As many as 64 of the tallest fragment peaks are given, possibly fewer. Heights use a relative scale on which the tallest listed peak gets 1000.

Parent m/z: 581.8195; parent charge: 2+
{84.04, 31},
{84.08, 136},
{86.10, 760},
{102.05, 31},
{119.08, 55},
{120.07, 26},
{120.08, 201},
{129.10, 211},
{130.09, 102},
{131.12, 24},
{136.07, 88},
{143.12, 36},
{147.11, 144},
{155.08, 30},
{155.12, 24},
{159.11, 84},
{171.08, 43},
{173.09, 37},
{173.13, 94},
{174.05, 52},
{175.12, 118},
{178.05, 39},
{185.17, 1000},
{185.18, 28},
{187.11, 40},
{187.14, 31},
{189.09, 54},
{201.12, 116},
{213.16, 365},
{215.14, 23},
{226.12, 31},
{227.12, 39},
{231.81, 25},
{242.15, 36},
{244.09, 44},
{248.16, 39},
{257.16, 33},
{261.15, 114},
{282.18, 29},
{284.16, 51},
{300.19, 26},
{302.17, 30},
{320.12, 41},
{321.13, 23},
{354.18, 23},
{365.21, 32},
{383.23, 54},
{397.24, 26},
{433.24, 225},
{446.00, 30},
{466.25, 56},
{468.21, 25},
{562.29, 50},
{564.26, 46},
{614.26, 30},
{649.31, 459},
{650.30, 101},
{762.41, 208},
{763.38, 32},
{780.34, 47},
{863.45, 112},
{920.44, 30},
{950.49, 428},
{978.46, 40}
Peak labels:
mz,ion
84.04,E-H2O immonium
84.08,K-NH3 immonium
86.10,L/I immonium
102.05,E immonium
129.10,y1-H2O
130.09,y1-NH3
147.11,y1
171.08,int(ST-H2O)
173.13,int(LS-CO)
185.17,a2
187.14,int(TI-CO)
189.09,int(ST)
201.12,int(LS)
213.16,b2
215.14,int(TI)
248.16,y2
282.18,b3-H2O
300.19,b3
383.23,b4-H2O
433.24,y4
562.29,y5
649.31,y6
762.41,y7
863.45,y8
950.49,y9
Call: VLSTISEGQTK [99%]
Mods: none
Precursor error: +0.3 ppm
Protein: Zinc finger protein RME1 (RME1, P32338)
Species: Saccharomyces cerevisiae
Neutral mass: 1161.624 Da

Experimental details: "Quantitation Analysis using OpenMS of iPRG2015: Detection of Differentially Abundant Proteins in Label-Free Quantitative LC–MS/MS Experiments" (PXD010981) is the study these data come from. Organism of origin: Saccharomyces cerevisiae. Sample details: strain: S288c (ATCC 204508); material: tryptic digest of whole cells with spiked-in protein digests; spike-in mixture: sample 1. The protease used was trypsin. Instrument: Q Exactive, HCD.